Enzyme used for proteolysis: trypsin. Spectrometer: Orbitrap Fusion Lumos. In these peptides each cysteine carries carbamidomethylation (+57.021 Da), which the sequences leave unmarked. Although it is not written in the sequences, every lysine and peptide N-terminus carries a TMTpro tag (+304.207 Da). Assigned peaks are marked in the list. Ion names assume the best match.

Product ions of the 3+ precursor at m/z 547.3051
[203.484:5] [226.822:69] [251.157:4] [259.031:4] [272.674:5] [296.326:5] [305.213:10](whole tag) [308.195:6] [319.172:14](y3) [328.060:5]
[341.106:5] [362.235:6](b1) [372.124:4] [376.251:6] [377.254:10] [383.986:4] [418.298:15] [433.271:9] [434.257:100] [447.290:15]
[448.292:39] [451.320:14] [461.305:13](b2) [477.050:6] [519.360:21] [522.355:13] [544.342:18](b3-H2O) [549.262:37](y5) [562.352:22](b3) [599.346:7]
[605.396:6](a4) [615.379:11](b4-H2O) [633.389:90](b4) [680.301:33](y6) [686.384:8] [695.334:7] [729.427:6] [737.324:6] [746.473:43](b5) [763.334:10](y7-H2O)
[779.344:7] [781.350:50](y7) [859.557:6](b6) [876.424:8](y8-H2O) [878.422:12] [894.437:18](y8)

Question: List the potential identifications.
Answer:
#1 GVTAIITMTESGR: near certain, 99%

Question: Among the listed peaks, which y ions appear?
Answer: y3, y5, y6, y7 and y8.

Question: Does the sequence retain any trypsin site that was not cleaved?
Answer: No site was missed.

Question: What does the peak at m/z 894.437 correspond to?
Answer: The peak at m/z 894.437 is the ion y8, which here means the last 8 residues (ITMTESGR), charge 1+.